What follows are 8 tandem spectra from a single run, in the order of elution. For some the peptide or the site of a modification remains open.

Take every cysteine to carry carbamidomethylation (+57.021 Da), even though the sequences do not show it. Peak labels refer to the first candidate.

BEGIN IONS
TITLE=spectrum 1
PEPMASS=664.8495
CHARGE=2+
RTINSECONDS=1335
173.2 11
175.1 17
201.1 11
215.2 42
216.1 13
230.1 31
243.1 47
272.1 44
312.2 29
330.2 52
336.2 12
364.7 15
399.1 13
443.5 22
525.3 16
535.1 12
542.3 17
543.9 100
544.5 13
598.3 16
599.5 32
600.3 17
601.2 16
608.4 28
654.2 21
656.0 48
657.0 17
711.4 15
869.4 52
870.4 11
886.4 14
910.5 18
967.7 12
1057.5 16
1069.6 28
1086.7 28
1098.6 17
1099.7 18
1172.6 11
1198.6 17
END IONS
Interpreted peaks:
175.1	y1
215.2	a2
243.1	b2
272.1	y2
312.2	b3-H2O
330.2	b3
336.2	y5²⁺
525.3	y4-NH3
542.3	y4
543.9	y9²⁺
599.5	y10-H2O²⁺
608.4	y10²⁺
656.0	prec-H2O²⁺
869.4	y7-NH3
870.4	y7-NH3 iso1
886.4	y7
1057.5	b9
1069.6	y9-NH3
1086.7	y9
1198.6	y10-NH3
Call: IESLSQENRPR
P(correct): 99%
Modified residues: none
Species: Mycolicibacterium smegmatis

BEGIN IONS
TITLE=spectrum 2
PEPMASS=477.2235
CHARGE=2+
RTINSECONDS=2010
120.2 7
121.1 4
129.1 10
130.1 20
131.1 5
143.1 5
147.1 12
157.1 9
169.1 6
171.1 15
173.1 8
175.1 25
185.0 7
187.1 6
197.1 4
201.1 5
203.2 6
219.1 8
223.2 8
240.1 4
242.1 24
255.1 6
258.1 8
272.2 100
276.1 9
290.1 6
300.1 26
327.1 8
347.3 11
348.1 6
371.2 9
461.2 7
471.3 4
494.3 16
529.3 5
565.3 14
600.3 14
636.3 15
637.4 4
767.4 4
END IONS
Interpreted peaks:
120.2	imm F
129.1	y1-H2O
130.1	y1-NH3
147.1	y1
169.1	b2-H2O
187.1	b2
258.1	y2-H2O
276.1	y2
290.1	a3
300.1	b3-H2O
347.3	y3
371.2	b4-H2O
494.3	y4
565.3	y5
636.3	y6
637.4	y6 iso1
767.4	y7
Call: EGMAAFAEK
P(correct): 99%
Modified residues: none
Species: Mycolicibacterium smegmatis

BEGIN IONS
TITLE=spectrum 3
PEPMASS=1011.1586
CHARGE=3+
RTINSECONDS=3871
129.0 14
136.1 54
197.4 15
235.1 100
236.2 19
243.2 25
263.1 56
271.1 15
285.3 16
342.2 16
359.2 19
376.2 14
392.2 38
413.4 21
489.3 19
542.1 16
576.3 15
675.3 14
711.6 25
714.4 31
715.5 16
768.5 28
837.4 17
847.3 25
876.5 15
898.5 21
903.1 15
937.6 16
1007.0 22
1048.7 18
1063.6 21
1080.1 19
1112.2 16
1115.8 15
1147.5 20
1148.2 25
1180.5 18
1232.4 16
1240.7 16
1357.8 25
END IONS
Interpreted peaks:
136.1	imm Y
235.1	a2
263.1	b2
271.1	y2-NH3
342.2	y3-NH3
359.2	y3
392.2	b3
576.3	b5
675.3	b6
714.4	y7
715.5	y7 iso1
1147.5	b11
1180.5	y11
Call: YVELAVAQADSGAHVVGPSGM(ox)M(ox)DGQVAAIR
P(correct): 90%
Modified residues: oxidation on M21 and oxidation on M22
Species: Mycolicibacterium smegmatis

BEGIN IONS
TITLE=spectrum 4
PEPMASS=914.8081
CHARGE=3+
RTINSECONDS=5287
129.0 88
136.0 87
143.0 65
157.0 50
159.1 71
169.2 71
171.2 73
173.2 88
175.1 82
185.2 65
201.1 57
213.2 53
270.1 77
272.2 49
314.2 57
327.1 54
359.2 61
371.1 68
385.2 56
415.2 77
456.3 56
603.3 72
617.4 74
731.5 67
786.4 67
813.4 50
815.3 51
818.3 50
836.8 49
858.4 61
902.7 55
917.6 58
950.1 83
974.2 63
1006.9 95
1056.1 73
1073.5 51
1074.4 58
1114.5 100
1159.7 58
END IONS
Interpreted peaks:
136.0	imm Y
175.1	y1
185.2	b2
272.2	y2
314.2	b3
385.2	y3
456.3	y4
603.3	y5
786.4	b7
815.3	y15²⁺
1114.5	b10
1159.7	y10
Call: LAEHGYDTVQPVTTANETLVFALPR
P(correct): 90%
Modified residues: none

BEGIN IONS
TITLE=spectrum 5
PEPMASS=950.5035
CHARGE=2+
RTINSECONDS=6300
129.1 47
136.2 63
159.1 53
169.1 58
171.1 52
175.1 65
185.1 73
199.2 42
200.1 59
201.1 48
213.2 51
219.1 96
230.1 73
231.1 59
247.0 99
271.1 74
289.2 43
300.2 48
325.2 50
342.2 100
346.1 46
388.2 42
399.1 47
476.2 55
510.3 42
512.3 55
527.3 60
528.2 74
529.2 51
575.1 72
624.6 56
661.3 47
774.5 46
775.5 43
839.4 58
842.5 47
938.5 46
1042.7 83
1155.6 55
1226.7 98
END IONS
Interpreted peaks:
129.1	y1-H2O
200.1	y2-H2O
219.1	a2
247.0	b2
271.1	y3-H2O
289.2	y3
346.1	b3
388.2	y4
575.1	b6
842.5	y8
1042.7	y10
1155.6	y11
1226.7	y12
Call: DMVTGAVALAEFAHVVAAK
P(correct): 99%
Modified residues: none
Species: Mycolicibacterium smegmatis

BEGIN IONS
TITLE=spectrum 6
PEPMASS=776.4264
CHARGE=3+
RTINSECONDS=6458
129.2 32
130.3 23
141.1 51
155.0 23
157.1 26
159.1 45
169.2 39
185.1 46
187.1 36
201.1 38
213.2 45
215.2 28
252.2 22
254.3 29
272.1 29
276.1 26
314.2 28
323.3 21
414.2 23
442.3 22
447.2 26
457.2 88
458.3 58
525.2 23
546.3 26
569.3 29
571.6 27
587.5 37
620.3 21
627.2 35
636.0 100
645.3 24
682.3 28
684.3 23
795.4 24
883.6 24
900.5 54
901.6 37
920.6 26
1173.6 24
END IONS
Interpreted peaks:
129.2	y1-H2O
157.1	a2
185.1	b2
314.2	b3
323.3	y6²⁺
447.2	y4
546.3	y5
587.5	y11²⁺
636.0	y12²⁺
645.3	y6
920.6	y8
1173.6	y11
Call: LAELFIEAGLPPGVFQVVQGDK
P(correct): 90%
Modified residues: none
Species: Mycolicibacterium smegmatis

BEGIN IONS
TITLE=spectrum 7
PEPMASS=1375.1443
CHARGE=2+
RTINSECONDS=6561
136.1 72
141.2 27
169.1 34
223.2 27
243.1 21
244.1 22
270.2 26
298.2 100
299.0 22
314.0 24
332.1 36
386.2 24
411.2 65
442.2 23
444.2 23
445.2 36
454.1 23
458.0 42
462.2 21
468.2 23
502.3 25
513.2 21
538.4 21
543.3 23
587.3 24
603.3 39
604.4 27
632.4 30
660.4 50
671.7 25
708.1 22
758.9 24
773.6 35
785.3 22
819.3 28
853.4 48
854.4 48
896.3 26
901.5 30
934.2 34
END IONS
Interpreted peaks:
136.1	imm Y
223.2	y2
386.2	y3
538.4	y5-H2O
632.4	a6
660.4	b6
773.6	b7
853.4	y8
901.5	b8
Call: SKDSELLQQFGAAFAGDMPAELGYGF
P(correct): 60%

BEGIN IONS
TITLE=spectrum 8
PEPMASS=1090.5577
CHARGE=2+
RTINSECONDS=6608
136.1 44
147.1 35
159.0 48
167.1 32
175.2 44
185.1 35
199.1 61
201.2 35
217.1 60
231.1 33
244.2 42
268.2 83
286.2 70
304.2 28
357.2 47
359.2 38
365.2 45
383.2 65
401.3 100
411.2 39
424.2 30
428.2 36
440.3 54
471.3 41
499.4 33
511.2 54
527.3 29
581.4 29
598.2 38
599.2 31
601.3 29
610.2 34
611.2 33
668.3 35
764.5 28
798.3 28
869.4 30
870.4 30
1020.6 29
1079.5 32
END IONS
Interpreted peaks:
201.2	b2
217.1	y2
286.2	a3
304.2	y3
401.3	y4
424.2	b4-H2O
610.2	b6-H2O
668.3	y7
798.3	b8
869.4	b9
Call: EALQDAVAAVVGATTDGPLPSTP
P(correct): 90%
Modified residues: none
Species: Mycolicibacterium smegmatis

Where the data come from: Sample source (organism): Mycolicibacterium smegmatis. Sample conditions: material: whole cells; medium: Middlebrook 7H9; time: mid-exponential phase (OD600 0.8); genotype: nagA deletion mutant. Proteins were digested with trypsin. The experiment used Orbitrap Fusion as its mass spectrometer. Fragment m/z values are accurate only to about 0.5.